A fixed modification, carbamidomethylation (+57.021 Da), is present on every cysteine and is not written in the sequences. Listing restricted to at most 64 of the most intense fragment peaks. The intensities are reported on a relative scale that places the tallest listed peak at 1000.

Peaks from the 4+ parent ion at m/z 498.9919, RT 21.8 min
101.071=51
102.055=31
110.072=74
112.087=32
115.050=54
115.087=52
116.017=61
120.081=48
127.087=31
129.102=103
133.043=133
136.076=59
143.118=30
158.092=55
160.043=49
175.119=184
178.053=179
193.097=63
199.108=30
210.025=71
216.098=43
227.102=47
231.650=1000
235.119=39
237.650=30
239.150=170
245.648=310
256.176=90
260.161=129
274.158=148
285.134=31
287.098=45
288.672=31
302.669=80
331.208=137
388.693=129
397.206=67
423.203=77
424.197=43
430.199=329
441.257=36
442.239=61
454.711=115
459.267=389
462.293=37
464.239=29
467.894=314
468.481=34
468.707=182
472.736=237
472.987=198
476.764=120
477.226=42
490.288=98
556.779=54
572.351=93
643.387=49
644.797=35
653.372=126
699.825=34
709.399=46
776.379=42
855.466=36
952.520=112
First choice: unidentified
Observed mass: 1991.938 Da

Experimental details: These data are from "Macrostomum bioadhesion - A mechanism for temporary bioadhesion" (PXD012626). Organism: Macrostomum lignano. The sample: strain: DV1; material: adhesive footprints. The protease here was trypsin. Instrument used: Q Exactive. Fragmentation used: HCD.